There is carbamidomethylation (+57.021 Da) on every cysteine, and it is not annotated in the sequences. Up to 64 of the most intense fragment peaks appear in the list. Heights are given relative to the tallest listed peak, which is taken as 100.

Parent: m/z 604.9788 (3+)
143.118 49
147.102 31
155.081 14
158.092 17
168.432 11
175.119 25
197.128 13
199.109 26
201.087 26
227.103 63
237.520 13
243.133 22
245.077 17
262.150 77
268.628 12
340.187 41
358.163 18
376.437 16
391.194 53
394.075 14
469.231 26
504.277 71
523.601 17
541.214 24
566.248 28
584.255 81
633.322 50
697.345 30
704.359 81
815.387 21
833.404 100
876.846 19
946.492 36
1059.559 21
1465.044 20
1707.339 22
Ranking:
1) AVPEIEDLIEAELESR: confident
Modifications: none | Theoretical neutral mass: 1811.9153 Da | Explained intensity: 80% | Bond coverage: 9 of 15 | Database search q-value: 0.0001 | Protein's organism: Madurella mycetomatis | Observed mass: 1811.915 Da
Peak assignments:
143.118 49 a(2)
147.102 31 ?
155.081 14 ?
158.092 17 y(1)-NH3
168.432 11 ?
175.119 25 y(1)
197.128 13 int VP
199.109 26 int PE-CO
201.087 26 int EA
227.103 63 int PE
237.520 13 ?
243.133 22 int EI
245.077 17 int ED
262.150 77 y(2)
268.628 12 ?
340.187 41 int PEI
358.163 18 int IED
376.437 16 ?
391.194 53 y(3)
394.075 14 ?
469.231 26 int PEIE
504.277 71 y(4)
523.601 17 ?
541.214 24 ?
566.248 28 ?
584.255 81 int PEIED
633.322 50 y(5)
697.345 30 int PEIEDL
704.359 81 y(6)
815.387 21 y(7)-H2O
833.404 100 y(7)
876.846 19 ?
946.492 36 y(8)
1059.559 21 y(9)
1465.044 20 ?
1707.339 22 ?

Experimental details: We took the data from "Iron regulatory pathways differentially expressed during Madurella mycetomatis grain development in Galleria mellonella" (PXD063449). Species sampled: Madurella mycetomatis. enzyme=trypsin. Fragmentation by HCD; spectra measured on Q Exactive.